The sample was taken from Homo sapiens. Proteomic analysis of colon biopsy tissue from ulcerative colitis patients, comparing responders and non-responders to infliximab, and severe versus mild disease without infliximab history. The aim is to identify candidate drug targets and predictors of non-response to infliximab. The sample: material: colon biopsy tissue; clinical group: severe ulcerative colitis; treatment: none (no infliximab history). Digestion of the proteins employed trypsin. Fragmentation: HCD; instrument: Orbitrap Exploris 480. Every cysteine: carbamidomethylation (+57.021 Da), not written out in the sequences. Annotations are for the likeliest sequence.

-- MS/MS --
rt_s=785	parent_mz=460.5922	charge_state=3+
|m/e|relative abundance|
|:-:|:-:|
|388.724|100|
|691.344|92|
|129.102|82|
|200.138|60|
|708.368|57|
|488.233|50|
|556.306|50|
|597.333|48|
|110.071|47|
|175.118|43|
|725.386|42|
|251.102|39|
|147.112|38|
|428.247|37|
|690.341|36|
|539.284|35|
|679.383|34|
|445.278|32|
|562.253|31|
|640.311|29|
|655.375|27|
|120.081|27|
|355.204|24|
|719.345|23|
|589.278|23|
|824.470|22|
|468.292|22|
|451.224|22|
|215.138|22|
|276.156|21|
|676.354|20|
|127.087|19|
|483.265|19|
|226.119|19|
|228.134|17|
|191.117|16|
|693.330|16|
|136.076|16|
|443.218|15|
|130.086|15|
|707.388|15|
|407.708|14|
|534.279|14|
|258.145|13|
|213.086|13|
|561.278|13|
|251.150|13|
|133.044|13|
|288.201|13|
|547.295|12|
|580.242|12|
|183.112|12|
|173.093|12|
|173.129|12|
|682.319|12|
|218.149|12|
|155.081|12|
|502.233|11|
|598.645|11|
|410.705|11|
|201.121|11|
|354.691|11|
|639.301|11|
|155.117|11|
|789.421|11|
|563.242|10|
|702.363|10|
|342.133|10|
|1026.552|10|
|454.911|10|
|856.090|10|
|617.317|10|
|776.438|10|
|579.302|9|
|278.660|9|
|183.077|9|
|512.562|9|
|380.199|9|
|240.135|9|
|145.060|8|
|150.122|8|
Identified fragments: [(129.10, "y1-H2O"), (200.14, "y2-H2O"), (708.37, "y6-NH3"), (556.31, "b5"), (597.33, "y5"), (110.07, "imm. H"), (725.39, "y6"), (147.11, "y1"), (428.25, "b4"), (539.28, "b5-NH3"), (655.38, "b6"), (355.20, "y3"), (824.47, "y7"), (468.29, "y4"), (130.09, "y1-NH3"), (707.39, "y6-H2O"), (561.28, "y10-NH3^2"), (218.15, "y2"), (201.12, "y2-NH3"), (354.69, "y6-NH3^2"), (454.91, "p-NH3^3"), (278.66, "b5^2"), (380.20, "y10^3")]
Top candidate: KLDAQVQELHAK
Confidence in the match: high, 99%
Calculated mass: 1378.7569 Da
Cleavages seen: 9 of 11
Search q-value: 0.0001
Protein match: Myosin-10 (MYH10, P35580)